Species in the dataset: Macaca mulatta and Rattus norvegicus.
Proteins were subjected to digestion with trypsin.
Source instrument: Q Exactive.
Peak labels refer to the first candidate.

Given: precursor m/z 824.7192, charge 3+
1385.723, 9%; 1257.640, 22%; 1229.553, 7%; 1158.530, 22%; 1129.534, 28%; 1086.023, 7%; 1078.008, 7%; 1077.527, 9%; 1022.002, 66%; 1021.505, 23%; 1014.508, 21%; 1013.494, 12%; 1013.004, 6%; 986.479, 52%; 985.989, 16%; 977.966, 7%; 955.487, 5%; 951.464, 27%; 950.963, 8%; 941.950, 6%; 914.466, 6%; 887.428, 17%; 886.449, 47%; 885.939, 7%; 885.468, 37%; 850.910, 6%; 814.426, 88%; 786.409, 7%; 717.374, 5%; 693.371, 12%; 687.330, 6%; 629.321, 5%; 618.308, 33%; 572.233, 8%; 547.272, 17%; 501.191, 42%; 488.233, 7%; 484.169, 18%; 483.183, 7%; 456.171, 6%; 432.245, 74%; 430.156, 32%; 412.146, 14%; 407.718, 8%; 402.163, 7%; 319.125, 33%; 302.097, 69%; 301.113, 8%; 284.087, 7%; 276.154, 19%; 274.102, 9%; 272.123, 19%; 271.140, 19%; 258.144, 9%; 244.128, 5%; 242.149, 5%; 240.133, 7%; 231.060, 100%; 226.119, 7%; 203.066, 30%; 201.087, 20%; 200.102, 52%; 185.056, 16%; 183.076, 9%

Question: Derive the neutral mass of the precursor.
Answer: The value is 2471.136 Da, the product of (m/z − 1.00728) and 3.

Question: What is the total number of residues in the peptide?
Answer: Residues: 24.

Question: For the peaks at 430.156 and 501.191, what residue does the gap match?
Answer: The two peaks differ by 71.035; this matches alanine (A), residue mass 71.037.

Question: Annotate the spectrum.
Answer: y2 +EK (276.154), y4 +GV (432.245), y5 +D (547.272), y6 +A (618.308), y7 +V (717.374), y8 +P (814.426), y8^2 (407.718), y9 +A (885.468), y10 +E (1014.508), y11 +D (1129.534), y12 +K (1257.640), y12^2 (629.321), y13 +K (1385.723), y13^2 (693.371), y15^2 +AN[+0.9840] (786.409), y16^2 +E (850.910), y17^2 +A (886.449), y18^2 +E (950.963), y19^2 +A (986.479), y20^2 +A (1022.002), y21^2 +Q (1086.023), b2 +DD (231.060), b3 +A (302.097), b4 +Q (430.156), b5 +A (501.191), b6 +A (572.233), y2-H2O (258.144), y18-H2O^2 (941.950), y19-NH3^2 (977.966), y20-H2O^2 (1013.004), y20-NH3^2 (1013.494), y21-NH3^2 (1077.527), b3-H2O (284.087), b4-H2O (412.146), b5-H2O (483.183), b5-NH3 (484.169), a2 (203.066), a3 (274.102), a4 (402.163), int AE-H2O (183.076), int AQ (200.102), int AE (201.087), int N[+0.9840]K (244.128), int AQA (271.140), int AAE (272.123)

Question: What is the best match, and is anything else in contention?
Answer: DDAQAAEAEAN[+0.9840]KKDEAPVADGVEK - high, 95%